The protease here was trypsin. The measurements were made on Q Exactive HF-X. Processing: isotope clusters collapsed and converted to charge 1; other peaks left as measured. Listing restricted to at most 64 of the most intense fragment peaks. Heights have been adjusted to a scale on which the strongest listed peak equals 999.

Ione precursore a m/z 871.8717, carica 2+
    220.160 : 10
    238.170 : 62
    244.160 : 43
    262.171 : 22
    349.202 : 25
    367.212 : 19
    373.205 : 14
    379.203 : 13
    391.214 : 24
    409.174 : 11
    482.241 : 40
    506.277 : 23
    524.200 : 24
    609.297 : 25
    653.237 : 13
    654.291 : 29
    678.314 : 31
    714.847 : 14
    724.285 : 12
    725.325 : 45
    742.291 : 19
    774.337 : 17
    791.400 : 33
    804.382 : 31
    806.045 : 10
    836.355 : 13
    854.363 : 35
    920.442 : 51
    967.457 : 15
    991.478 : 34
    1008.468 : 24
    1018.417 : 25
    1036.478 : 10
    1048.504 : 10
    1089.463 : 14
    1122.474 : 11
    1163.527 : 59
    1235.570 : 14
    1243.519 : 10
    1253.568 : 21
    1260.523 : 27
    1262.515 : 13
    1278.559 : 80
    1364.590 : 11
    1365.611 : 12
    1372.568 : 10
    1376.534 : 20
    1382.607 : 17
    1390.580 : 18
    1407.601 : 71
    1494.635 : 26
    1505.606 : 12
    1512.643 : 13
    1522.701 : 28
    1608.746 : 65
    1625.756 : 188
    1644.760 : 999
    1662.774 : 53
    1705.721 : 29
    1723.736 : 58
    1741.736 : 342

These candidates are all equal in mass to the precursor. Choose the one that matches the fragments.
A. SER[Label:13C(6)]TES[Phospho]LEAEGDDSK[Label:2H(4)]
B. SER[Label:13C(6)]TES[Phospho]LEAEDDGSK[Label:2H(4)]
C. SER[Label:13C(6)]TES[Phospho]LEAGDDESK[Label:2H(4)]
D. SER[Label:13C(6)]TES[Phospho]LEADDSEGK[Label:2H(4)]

C; SER[Label:13C(6)]TES[Phospho]LEAGDDESK[Label:2H(4)]. Matched b and y ions per candidate: 9 for A, 9 for B, 12 for C and 8 for D.

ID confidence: 0.98
Marked peaks: 238.170 (y2), 367.212 (y3), 482.241 (y4), 654.291 (y6), 725.325 (y7), 854.363 (y8), 967.457 (y9), 379.203 (b3), 609.297 (b5), 1018.417 (b8), 1089.463 (b9), 1376.534 (b12), 220.160 (y2-H2O), 349.202 (y3-H2O), 836.355 (y8-H2O), 1036.478 (y10-H3PO4), 714.847 (y13-H3PO4^2+), 678.314 (b6-H3PO4), 791.400 (b7-H3PO4), 920.442 (b8-H3PO4), 991.478 (b9-H3PO4), 1048.504 (b10-H3PO4), 1163.527 (b11-H3PO4), 1278.559 (b12-H3PO4), 1407.601 (b13-H3PO4), 1494.635 (b14-H3PO4)